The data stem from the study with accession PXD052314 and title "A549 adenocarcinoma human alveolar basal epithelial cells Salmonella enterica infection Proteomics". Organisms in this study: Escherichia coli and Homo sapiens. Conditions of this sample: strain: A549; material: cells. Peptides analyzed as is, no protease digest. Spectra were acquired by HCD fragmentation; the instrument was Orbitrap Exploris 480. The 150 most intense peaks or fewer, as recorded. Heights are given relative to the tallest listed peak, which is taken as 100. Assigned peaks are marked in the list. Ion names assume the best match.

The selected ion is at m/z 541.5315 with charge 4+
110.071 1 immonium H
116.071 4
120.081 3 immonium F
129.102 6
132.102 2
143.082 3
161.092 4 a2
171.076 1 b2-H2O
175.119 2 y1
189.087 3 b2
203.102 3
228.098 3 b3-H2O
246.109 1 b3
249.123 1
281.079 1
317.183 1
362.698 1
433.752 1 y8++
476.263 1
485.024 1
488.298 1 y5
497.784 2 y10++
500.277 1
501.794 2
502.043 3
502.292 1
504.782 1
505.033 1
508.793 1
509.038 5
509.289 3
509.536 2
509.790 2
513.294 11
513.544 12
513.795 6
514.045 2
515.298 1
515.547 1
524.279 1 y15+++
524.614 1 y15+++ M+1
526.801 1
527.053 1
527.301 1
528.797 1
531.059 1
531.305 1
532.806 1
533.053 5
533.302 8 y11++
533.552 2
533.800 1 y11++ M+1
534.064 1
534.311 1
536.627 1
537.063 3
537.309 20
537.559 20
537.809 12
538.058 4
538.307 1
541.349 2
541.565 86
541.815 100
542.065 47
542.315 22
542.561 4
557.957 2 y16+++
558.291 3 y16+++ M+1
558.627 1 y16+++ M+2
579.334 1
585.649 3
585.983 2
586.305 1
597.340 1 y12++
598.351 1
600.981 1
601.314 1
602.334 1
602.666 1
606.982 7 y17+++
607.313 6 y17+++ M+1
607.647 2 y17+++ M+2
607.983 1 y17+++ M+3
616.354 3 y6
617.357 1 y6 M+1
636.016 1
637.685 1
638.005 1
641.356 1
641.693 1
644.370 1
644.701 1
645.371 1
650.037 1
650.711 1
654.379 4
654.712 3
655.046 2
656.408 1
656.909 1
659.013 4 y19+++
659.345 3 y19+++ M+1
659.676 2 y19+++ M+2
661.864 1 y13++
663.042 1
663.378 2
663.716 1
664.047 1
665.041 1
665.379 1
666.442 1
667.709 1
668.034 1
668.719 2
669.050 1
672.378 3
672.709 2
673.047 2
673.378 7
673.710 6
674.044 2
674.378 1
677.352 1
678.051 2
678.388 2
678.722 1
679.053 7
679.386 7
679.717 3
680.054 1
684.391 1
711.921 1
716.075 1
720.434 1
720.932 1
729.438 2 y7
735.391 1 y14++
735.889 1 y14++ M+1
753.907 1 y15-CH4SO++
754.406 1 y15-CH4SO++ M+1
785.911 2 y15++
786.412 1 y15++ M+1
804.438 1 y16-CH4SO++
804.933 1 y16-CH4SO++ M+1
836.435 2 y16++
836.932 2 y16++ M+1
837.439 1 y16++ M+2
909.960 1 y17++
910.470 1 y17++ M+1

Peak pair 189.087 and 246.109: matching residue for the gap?
The gap amounts to 57.022; the matching residue is glycine (G) at residue mass 57.021.

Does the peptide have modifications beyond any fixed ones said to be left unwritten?
Yes, the peptide carries oxidation on M8.

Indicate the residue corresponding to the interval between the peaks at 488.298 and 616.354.
Subtraction gives 128.056, which matches the residue mass of glutamine (Q) (128.059).

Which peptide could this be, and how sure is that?
STGVFTTM(ox)EKAGAHLQGGAKR
Certainty: very high